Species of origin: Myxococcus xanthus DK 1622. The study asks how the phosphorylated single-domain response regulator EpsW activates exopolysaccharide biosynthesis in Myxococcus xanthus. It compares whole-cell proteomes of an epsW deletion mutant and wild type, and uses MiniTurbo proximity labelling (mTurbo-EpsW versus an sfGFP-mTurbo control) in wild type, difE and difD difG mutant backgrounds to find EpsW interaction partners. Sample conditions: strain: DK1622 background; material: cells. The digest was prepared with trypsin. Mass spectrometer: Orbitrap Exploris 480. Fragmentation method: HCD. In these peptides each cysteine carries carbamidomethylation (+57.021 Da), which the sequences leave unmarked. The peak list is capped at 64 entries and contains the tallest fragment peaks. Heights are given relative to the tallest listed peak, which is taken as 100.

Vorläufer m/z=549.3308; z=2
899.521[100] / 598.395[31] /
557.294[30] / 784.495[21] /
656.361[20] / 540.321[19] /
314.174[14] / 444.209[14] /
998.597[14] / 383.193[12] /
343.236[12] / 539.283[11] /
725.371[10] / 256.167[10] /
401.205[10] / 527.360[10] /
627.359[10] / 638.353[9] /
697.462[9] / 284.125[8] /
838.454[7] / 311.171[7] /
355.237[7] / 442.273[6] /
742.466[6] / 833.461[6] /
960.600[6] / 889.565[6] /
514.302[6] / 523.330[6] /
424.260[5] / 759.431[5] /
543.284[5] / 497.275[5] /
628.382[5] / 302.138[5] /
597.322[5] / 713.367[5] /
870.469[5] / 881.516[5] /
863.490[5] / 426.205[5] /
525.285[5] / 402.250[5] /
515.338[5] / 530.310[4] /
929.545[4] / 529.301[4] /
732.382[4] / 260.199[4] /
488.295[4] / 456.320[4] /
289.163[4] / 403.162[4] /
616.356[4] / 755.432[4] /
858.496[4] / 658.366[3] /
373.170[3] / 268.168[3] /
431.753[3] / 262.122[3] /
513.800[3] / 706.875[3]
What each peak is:
343.236: y3 +VPK
456.320: y4 +L
527.360: y5 +A
598.395: y6 +A
697.462: y7 +V
784.495: y8 +S
899.521: y9 +D
998.597: y10 +V
314.174: b3 +VVD
401.205: b4 +S
755.432: b8
881.516: y9-H2O
383.193: b4-H2O
256.167: int(AAL)
284.125: int(VDS-H2O)
302.138: int(VDS)
355.237: int(VAAL)
Candidates, best first:
* VVDSVAALVPK - 99%
Modified residues: none
Molecular formula: C50H88N12O15
Mass error: -2.0 ppm
Share of listed intensity explained: 48%
Backbone bonds with an ion: 8 of 10
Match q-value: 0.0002
Precursor neutral mass: 1096.647 Da
Order taken from the database: V9-K11